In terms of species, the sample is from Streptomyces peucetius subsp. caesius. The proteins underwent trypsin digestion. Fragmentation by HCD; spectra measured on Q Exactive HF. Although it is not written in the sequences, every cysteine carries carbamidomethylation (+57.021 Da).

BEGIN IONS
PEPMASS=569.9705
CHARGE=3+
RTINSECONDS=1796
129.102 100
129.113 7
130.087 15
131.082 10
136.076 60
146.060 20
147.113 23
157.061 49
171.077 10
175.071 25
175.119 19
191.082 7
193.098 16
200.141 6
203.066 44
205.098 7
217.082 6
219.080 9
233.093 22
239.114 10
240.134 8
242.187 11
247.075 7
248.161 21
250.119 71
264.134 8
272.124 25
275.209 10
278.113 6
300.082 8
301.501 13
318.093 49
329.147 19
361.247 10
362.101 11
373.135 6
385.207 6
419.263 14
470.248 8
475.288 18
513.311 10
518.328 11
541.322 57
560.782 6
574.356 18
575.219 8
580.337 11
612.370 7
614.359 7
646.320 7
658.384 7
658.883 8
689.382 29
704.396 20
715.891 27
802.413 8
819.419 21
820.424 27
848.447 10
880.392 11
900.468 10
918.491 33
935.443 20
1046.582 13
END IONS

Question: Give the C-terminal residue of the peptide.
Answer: K = lysine.

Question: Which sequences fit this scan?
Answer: NYDGVLKVDGEVGSKK
Chance of being right: 99%

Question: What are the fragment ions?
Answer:
* 129.102 = y(1)-H2O
* 250.119 = a(2)
* 136.076 = immonium Y
* 918.491 = y(9)
* 715.891 = y(14)++
* 272.124 = int. DGV
* 147.113 = y(1)
* 819.419 = y(8)
* 704.396 = y(7)
* 130.087 = y(1)-NH3
* 419.263 = y(4)
* 1046.582 = y(10)
* 518.328 = y(5)
* 580.337 = y(11)++
* 900.468 = y(9)-H2O
* 275.209 = y(2)
* 658.883 = y(13)++ 13C
* 658.384 = y(13)++
* 385.207 = int. DGVL
* 278.113 = b(2)
Likely co-fragmented peptide: SDDMDVNITK/2 at m/z 569.26, with b(2) 203.066, y(2) 248.161, b(3) 318.093, y(3) 361.247, y(4) 475.288, y(5) 574.356, y(6) 689.382, y(7) 820.424, y(8) 935.443